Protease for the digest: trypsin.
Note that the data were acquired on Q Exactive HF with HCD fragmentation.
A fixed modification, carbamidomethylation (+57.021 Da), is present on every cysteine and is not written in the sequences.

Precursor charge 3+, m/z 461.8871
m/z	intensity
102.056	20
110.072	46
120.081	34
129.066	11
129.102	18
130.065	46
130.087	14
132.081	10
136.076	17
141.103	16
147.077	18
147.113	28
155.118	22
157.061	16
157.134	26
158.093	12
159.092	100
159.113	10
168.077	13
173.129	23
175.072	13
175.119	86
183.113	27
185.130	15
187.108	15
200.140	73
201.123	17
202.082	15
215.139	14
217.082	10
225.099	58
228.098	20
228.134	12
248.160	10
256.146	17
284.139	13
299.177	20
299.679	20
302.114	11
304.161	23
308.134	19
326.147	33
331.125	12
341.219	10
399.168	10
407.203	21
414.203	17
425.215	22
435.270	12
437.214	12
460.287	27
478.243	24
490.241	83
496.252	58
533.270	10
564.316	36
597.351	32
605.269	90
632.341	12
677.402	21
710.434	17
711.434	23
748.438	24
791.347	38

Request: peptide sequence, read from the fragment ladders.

For precursor m/z 461.8871 and charge 3+: neutral mass 1382.639 Da.

y-ion ladder, read starting at the C-terminus, from H2O plus a proton (19.018):
y1 175.119: +156.101 = R
y2 304.161: +129.042 = E
y3 490.241: +186.080 = W
y4 605.269: +115.028 = D
y5 791.347: +186.078 = W
From the final y ion to the whole peptide (MH+): 592.30 = a gap, not read here

Beginning at a proton (1.007), read the b ions from the N-terminus:
b2 225.099: +224.092 = possibly H + S (order not shown)
b3 326.147: +101.048 = T
b4 425.215: +99.068 = V
b5 496.252: +71.037 = A

Joining the ladders at b 496.252 and y 791.347: 97.06 = P

These steps get as far as [224.092]TVAPWDWER, leaving the gaps open.

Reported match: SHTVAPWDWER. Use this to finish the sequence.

Gap 224.092 -> SH (224.091)
Calculated mass 1382.637 Da; observed 1382.639 Da.

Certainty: 0.99
Fragment ions:
| m/z | ion |
|---|---|
| 175.119 | y(1) |
| 304.161 | y(2) |
| 490.241 | y(3) |
| 605.269 | y(4) |
| 791.347 | y(5) |
| 225.099 | b(2) |
| 326.147 | b(3) |
| 425.215 | b(4) |
| 496.252 | b(5) |
| 158.093 | y(1)-NH3 |
| 308.134 | b(3)-H2O |
| 407.203 | b(4)-H2O |
| 478.243 | b(5)-H2O |
| 173.129 | TV-CO internal |
| 183.113 | TV-H2O internal |
| 201.123 | TV internal |
| 256.146 | PW-CO internal |
| 284.139 | PW internal |
| 302.114 | WD internal |
| 399.168 | PWD internal |
| 102.056 | immonium E |
| 110.072 | immonium H |
| 159.092 | immonium W |